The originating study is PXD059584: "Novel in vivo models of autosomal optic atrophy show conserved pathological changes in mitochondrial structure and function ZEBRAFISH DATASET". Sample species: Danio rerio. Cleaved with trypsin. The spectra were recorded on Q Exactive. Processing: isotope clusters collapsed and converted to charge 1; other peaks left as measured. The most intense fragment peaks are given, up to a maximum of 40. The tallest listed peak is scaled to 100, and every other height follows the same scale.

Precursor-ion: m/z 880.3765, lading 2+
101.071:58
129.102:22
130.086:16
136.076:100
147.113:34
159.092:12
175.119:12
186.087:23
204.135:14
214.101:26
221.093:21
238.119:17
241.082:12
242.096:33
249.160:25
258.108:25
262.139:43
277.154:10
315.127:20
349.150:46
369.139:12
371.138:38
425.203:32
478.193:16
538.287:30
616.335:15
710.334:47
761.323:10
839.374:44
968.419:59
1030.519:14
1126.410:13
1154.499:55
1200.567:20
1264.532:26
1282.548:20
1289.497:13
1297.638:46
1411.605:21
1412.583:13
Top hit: YGQEQWEEGDLYDK (secure, 99%)
Monoisotopic mass: 1758.7373 Da; Mass error: +0.6 ppm; Cleavages seen: 11 of 13; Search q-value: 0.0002; Neutral mass: 1758.738 Da; Stretches of unproven order: Y1-G2, G9-D10
Fragment matches: imm(Y) = 136.076, y8 = 968.419, imm(Q) = 101.071, y9 = 1154.499, y6 = 710.334, b3 = 349.150, y7 = 839.374, y2 = 262.139, y1 = 147.113, y3 = 425.203, y4 = 538.287, int QE = 258.108, int LY-28 = 249.160, int GQ = 186.087, y1-18 = 129.102, b2 = 221.093, y11 = 1411.605, y10 = 1282.548, int GQE = 315.127, y1-17 = 130.086, b4 = 478.193, imm(W) = 159.092, y12-18(2+) = 761.323, int LY = 277.154